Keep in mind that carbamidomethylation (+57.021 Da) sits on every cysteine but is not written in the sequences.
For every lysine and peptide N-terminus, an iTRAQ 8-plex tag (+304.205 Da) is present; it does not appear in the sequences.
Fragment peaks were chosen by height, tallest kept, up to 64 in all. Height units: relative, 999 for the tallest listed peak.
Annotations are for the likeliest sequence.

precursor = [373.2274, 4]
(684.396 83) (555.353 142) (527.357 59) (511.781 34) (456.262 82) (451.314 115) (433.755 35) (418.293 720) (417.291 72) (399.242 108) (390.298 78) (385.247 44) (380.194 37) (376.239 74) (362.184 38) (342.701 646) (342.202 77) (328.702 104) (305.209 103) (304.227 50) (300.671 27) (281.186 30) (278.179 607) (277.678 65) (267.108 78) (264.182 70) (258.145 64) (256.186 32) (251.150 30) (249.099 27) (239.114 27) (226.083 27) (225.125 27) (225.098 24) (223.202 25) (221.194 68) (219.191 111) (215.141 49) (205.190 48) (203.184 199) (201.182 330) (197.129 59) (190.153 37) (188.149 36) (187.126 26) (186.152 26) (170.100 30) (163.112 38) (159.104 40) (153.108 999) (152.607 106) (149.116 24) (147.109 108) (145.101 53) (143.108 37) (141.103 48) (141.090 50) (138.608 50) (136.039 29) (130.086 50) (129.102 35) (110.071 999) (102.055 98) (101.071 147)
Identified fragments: 101.071 Q immonium | 102.055 E immonium | 110.071 H immonium | 239.114 internal-HE-CO | 267.108 internal-HE | 278.179 b2 2+ | 305.209 cleaved tag | 342.701 b3 2+ | 390.298 a1 | 399.242 b4 2+ | 418.293 b1 | 451.314 y1 | 456.262 b5 2+ | 511.781 b6-NH3 2+ | 527.357 a2 | 555.353 b2 | 684.396 b3
Rank 1: LHELNQK
Conf.: 95%
Also possible: none found
Chemical formula: C52[13C]14H112N18[15N]2O18; Monoisotopic mass: 1488.8874 Da; Matched intensity: 53%; Cleavages seen: 6 of 6; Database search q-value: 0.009; Precursor neutral mass: 1488.880 Da; Order taken from the database: none

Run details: The biological material was derived from Capra hircus. The sample: strain: Anhui white goat; material: ovary; itraq mix: prepubertal and pubertal ovaries. Protease for the digest: trypsin. Run on Q Exactive HF.